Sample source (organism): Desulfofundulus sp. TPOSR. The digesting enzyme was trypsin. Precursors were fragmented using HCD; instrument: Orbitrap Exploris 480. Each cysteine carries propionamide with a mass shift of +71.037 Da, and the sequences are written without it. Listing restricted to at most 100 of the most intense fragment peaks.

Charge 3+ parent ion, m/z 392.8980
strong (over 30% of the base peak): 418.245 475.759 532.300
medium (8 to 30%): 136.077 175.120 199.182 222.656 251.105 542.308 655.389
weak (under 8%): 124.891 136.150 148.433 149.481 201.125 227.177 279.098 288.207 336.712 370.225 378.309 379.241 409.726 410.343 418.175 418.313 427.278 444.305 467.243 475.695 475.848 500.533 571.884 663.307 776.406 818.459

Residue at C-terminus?
Arginine (R).

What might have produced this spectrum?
{"LLDYLDRIR": "near certain"}

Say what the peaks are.
136.077 Imm-Y
175.120 y1
199.182 a2
222.656 y3(2+)
227.177 b2
251.105 internal DY-CO
279.098 internal DY
288.207 y2
336.712 y5(2+)
418.245 y6(2+)
427.278 y3-NH3
444.305 y3
467.243 y7-NH3(2+)
475.759 y7(2+)
532.300 y8(2+)
542.308 y4-NH3
655.389 y5-NH3
818.459 y6-NH3

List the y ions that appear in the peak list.
y1, y2, y3, y5, y6, y7 and y8.

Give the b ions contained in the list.
b2.